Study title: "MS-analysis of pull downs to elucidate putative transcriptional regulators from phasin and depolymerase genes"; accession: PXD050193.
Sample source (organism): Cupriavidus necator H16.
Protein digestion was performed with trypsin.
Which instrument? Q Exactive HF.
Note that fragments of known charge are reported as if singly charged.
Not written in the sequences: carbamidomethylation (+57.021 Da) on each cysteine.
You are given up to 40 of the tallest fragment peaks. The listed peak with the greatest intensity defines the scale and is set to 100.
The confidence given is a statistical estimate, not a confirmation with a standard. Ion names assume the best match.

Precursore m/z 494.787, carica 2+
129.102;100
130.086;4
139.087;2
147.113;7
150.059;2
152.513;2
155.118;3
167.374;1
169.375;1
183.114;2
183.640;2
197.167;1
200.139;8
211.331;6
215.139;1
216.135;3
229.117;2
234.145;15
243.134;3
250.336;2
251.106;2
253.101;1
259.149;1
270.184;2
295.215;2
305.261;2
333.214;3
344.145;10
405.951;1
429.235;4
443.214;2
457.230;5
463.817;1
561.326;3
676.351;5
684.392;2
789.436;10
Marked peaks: {"147.113": "y1", "234.145": "y2", "333.214": "y3", "561.326": "y5", "676.351": "y6", "789.436": "y7", "200.139": "b2", "129.102": "y1-H2O", "130.086": "y1-NH3", "216.135": "y2-H2O", "215.139": "y4-NH3^2", "183.114": "b2-NH3", "295.215": "b3-H2O", "344.145": "internal LDD", "443.214": "internal DDLV", "457.230": "internal LDDL"}
Match: AKLDDLVSK
Probability correct: 99%
Formula: C43H77N11O15
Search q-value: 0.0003
Observed mass: 987.559 Da